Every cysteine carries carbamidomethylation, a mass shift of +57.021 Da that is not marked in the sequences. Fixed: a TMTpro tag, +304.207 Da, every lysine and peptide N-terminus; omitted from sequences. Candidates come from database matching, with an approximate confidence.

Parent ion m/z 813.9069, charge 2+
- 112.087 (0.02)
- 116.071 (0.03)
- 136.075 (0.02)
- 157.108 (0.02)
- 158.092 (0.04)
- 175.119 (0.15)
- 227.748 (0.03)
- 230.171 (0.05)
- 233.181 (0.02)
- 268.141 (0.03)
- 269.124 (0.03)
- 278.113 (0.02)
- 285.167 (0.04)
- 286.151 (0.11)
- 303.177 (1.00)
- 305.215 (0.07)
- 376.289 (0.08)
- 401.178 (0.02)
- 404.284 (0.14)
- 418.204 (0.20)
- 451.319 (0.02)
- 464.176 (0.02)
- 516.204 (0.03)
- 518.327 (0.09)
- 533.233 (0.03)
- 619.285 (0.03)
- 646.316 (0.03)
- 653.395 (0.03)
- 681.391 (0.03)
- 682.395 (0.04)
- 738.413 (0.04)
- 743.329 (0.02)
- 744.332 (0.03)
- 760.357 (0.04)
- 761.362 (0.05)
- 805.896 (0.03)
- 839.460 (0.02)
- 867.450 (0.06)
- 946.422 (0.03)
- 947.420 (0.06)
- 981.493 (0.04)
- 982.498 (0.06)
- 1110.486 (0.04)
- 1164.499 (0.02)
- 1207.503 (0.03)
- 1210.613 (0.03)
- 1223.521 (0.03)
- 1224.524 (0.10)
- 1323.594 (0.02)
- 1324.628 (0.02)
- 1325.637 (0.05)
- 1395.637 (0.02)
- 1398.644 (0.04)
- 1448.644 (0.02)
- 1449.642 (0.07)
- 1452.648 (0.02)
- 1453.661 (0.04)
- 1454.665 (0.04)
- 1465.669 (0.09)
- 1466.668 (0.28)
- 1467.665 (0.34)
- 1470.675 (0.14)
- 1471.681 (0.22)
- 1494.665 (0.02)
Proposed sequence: VNYGENIDDQR, probability 99%
Calculated mass: 1625.7970 Da
Cleavages seen: 10 of 10
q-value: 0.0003
Protein: Beta-galactosidase-1-like protein 2 (GLB1L2, Q8IW92)
Location: 491-501
Protein's organism: Homo sapiens
Precursor neutral mass: 1625.799 Da
Identified fragments:
* 175.119 = y1
* 303.177 = y2
* 418.204 = y3
* 533.233 = y4
* 646.316 = y5
* 760.357 = y6
* 946.422 = y8
* 1223.521 = y10
* 404.284 = b1
* 518.327 = b2
* 681.391 = b3
* 738.413 = b4
* 867.450 = b5
* 981.493 = b6
* 1324.628 = b9
* 157.108 = y1-H2O
* 158.092 = y1-NH3
* 285.167 = y2-H2O
* 286.151 = y2-NH3
* 401.178 = y3-NH3
* 516.204 = y4-NH3
* 743.329 = y6-NH3
* 376.289 = a1
* 653.395 = a3
* 839.460 = a5
* 278.113 = int NY
* 464.176 = int NYGE
* 112.087 = imm(R-NH3)
* 136.075 = imm(Y)
* 305.215 = whole tag

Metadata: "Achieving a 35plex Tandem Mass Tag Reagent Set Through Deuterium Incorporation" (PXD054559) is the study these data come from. Species: Homo sapiens. Sample conditions: material: cells. Proteolysis was carried out with trypsin. Peptide fragmentation: HCD.